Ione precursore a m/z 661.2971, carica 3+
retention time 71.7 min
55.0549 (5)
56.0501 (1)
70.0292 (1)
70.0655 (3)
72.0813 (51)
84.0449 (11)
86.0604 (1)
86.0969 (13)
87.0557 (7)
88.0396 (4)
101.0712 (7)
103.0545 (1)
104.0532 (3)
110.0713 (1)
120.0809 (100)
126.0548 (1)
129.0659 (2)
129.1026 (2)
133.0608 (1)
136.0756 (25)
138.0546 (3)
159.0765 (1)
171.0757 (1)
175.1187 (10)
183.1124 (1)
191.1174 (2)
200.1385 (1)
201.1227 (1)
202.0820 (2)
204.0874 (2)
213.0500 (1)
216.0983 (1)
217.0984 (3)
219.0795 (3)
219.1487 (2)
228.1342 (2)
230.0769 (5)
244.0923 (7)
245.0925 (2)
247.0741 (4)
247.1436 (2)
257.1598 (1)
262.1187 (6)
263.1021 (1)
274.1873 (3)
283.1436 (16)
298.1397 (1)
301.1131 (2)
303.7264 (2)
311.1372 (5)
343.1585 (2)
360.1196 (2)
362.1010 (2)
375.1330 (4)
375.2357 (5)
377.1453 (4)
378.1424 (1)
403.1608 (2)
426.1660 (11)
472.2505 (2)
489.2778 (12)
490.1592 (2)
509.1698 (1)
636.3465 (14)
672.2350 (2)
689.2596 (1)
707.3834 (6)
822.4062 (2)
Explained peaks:
72.0813  imm. V
84.0449  imm. Q-NH3
87.0557  imm. N
88.0396  imm. D
101.0712  imm. Q
104.0532  imm. M
120.0809  imm. F
136.0756  imm. Y
175.1187  y1
183.1124  int TV-H2O
200.1385  int QV-CO
201.1227  int TV
202.0820  int ND-CO
216.0983  int NT
219.0795  int DM-CO
219.1487  int VF-CO
228.1342  int QV
230.0769  int ND
244.0923  int DQ
247.0741  int DM
247.1436  int VF
257.1598  y2-NH3
262.1187  int FN
263.1021  int FD
274.1873  y2
283.1436  a2
301.1131  int NDA
311.1372  b2
343.1585  int DQV
362.1010  int DMD
375.1330  int MDQ
375.2357  y3
377.1453  int FND
426.1660  b3
472.2505  y4-NH3
489.2778  y4
490.1592  int DMDQ
509.1698  int FDMD
636.3465  y5
672.2350  b5
707.3834  y6
822.4062  y7
Best candidate: YFDMDQVFNDAFNTVR (confidence 99%)
Modified residues: none
Molecular formula: C89H124N22O28S
Theoretical neutral mass: 1980.8676 Da
Error: +0.9 ppm
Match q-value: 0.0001

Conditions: organism=Fructobacillus tropaeoli. The study examines how the lactic acid bacterium Fructobacillus tropaeoli CRL 2034 makes selenoproteins. Cells were grown with 0 or 5 ppm selenium, and their cell-free extracts were separated by size-exclusion chromatography with selenium detection by ICP-MS. The main selenium peak was then digested and analysed by shotgun proteomics. Conditions of this sample: strain: CRL 2034; material: cell-free extract; medium: MRSf; time: 24 h growth; extract: size-exclusion chromatography selenium peak fraction, trypsin digest. The peptides result from digestion with trypsin. The fragmentation method was HCD, and the measurements were made on Q Exactive HF.